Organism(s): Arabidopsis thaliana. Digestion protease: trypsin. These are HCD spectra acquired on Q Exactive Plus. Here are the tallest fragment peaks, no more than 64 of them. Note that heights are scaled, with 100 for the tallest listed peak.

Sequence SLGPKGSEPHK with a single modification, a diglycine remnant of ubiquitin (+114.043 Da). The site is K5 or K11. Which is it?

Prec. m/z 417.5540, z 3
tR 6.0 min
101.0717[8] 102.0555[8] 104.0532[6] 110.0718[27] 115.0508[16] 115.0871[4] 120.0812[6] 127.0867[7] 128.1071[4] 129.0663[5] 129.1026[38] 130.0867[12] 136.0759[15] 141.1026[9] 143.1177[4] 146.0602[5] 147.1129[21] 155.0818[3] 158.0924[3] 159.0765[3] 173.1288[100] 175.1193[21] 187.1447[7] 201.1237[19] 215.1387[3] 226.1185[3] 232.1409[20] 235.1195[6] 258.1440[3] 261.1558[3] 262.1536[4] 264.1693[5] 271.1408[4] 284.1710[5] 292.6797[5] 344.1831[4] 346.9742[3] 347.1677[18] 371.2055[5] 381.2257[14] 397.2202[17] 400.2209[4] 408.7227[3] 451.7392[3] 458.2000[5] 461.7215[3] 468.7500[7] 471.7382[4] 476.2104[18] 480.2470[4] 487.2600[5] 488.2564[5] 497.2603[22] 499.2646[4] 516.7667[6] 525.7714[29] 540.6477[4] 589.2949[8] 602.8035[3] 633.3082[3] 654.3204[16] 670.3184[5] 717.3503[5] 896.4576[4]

Judged by y_1 at 147.1129, y_3 at 381.2257 and y_6 at 654.3204, the fit is to K5 and not to K11. The modification is on K5: SLGPK(+114.04)GSEPHK.

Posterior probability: 0.99
Labelled peaks: {"147.1129": "y_1", "284.1710": "y_2", "381.2257": "y_3", "654.3204": "y_6", "896.4576": "y_7", "497.2603": "y_8++", "525.7714": "y_9++", "201.1237": "b_2", "258.1440": "b_3", "129.1026": "y_1-H2O", "130.0867": "y_1-NH3", "488.2564": "y_8-H2O++", "516.7667": "y_9-H2O++", "173.1288": "a_2", "127.0867": "int(GP-CO)", "155.0818": "int(GP)", "235.1195": "int(PH)", "397.2202": "int(GPK(+114.04))", "102.0555": "Imm-E", "110.0718": "Imm-H"}